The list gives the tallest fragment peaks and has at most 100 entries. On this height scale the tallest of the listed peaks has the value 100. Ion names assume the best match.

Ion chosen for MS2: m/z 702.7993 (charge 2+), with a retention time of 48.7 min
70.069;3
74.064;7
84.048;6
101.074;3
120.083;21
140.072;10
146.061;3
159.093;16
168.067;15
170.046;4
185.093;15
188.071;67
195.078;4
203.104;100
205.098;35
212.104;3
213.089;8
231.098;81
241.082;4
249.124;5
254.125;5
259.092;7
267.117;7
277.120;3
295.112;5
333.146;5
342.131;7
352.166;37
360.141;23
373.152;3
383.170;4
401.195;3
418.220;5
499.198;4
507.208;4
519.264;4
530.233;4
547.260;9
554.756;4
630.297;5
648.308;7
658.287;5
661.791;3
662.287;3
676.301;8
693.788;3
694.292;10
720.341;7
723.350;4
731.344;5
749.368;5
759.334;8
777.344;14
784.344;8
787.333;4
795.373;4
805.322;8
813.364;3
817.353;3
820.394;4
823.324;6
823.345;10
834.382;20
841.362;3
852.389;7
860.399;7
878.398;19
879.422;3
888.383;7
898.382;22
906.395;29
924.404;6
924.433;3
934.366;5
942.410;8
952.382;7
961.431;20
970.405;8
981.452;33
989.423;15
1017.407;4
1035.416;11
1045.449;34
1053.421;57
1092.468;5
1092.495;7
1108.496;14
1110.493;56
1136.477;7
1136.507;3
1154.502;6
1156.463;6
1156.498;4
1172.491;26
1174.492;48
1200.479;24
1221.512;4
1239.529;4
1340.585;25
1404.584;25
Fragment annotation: y1 = 205.098, y2 = 352.166, y3 = 499.198, y5 = 784.344, y6 = 898.382, y7 = 1045.449, y8 = 1174.492, b2 = 231.098, b3 = 360.141, b4 = 507.208, b6 = 777.344, b7 = 906.395, b8 = 1053.421, b9 = 1200.479, y5-CH4SO = 720.341, y6-CH4SO = 834.382, y7-CH4SO = 981.452, y8-CH4SO = 1110.493, y8-H2O = 1156.498, b2-H2O = 213.089, b3-H2O = 342.131, b6-H2O = 759.334, b7-H2O = 888.383, b8-CH4SO = 989.423, b8-H2O = 1035.416, a2 = 203.104, a7 = 878.398, p-H2O++ = 693.788, p-NH3++ = 694.292, p = 1404.584, EE-H2O internal = 241.082, EF-CO internal = 249.124, EE internal = 259.092, M[Oxidation]F-CO internal = 267.117, EF internal = 277.120, M[Oxidation]F internal = 295.112, FNR internal = 418.220, EFNR internal = 547.260, immonium F = 120.083, immonium W = 159.093
Putative peptide: TEEFNREM[Oxidation]FW
Probability: 0.99
PTMs: oxidation on M8 | Elemental formula: C63H85N15O20S | Theoretical neutral mass: 1403.5816 Da | Mass error: +1.7 ppm | Matched intensity: 65% | Backbone bonds with an ion: 8 of 9 | Protein: Cyclin-D1-binding protein 1 (CCNDBP1, O95273) | Measured neutral mass: 1403.584 Da | Order taken from the database: T1-E2

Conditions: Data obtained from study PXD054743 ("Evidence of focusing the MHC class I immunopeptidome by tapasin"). Species: Homo sapiens. Recorded for this sample: strain: LCL 721.220; material: B-lymphoblast cell line; genotype: HLA-B*44:02 with tapasin; extract: MHC class I immunoaffinity purified peptides, acid eluted; fraction: 8. No protease was used to prepare these peptides. Acquired on TripleTOF 5600.